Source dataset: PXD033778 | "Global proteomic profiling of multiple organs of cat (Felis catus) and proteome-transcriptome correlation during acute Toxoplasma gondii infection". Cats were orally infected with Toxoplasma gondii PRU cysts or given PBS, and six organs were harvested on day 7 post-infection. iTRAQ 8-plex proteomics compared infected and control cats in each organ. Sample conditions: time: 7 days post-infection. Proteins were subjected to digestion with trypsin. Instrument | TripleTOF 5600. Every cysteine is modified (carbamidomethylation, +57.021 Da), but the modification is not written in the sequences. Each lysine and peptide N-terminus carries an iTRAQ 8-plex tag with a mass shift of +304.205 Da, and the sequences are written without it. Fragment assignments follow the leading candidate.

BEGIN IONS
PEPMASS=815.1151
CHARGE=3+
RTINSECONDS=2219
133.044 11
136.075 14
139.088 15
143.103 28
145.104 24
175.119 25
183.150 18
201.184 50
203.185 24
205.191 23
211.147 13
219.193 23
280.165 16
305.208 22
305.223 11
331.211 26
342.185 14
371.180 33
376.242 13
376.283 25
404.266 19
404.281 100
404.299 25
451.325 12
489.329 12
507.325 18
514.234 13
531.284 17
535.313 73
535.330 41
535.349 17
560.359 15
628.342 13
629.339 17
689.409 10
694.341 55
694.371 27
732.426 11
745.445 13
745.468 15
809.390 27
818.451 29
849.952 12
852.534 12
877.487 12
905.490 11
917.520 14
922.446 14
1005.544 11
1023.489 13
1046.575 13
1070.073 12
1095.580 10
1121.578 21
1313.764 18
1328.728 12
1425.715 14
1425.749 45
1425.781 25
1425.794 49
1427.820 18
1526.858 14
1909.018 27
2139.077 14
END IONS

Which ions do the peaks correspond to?
ion	m/z
C(cam) immonium	133.04
Y immonium	136.08
y1	175.12
y3	331.21
MPI internal	342.19
a1	376.28
b1	404.28
a2	507.33
y5	531.28
b2	535.31
y6	694.34
b4	745.47
y7	809.39
y12++	849.95
b5	905.49
y9	1328.73
y10	1425.75
y14	1909.02

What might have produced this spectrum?
1. VMPICLPSKDYAEVGR (prob. 99%)